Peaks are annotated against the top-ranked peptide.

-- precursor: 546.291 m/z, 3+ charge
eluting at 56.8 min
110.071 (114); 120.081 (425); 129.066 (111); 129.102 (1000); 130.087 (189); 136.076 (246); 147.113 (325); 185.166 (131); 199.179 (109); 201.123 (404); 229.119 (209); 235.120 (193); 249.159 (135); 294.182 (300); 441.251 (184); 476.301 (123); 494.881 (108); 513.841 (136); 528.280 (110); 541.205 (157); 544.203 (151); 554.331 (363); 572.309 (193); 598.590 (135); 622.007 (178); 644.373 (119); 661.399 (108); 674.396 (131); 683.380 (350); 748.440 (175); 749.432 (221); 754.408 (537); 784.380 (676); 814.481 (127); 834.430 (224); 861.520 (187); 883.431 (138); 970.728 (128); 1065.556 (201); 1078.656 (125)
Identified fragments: y1 +K 147.113; y2 +F 294.182; y3 +F 441.251; y4 +L 554.331; y5 +E 683.380; y6 +A 754.408; y9 +PDV 1065.556; b2 +AG 129.066; b6 572.309; b8 +PD 784.380; y1-H2O 129.102; y1-NH3 130.087; int. SL 201.123; Imm-F 120.081
Peptide: AGSLKDPDVAELFFK (99%)
Monoisotopic mass: 1635.8508 Da; Share of listed intensity explained: 57%; Protein match: Serine/threonine-protein kinase TAO2 (TAOK2, Q9UL54); Position in protein: 7-21

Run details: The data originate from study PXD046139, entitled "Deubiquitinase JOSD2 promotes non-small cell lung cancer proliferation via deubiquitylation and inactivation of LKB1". organism=Homo sapiens. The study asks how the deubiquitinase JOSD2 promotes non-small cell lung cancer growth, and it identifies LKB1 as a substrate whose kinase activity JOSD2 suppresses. 293FT/293T cells expressing JOSD2-HA or JOSD2-SBP (or vector); NP40/RIPA lysis; HA-bead or streptavidin pull-down; on-bead trypsin digestion; LC-MS/MS on a Q Exactive Plus. Experimental condition: material: cell lysate affinity pull-down. Protein digestion was performed with trypsin. Spectra were recorded on Q Exactive Plus using HCD fragmentation.